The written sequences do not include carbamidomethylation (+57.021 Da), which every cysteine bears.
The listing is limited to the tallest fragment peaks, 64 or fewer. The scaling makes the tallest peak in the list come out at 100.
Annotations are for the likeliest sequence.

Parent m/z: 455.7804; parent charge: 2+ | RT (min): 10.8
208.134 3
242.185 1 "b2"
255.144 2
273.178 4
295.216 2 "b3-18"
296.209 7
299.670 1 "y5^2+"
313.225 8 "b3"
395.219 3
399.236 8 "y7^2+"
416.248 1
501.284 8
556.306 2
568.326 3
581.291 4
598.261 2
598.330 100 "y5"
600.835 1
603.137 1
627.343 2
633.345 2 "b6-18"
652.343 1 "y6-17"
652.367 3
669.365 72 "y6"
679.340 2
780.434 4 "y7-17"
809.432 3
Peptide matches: {"IKASHNLK": "90%"}
PTMs: none
Formula: C40H71N13O11
Bond coverage: 3 of 7
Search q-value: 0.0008
Order not fixed by the main ion series: S4-K8

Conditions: The digestion used trypsin. Mass spectrometer used: Q Exactive.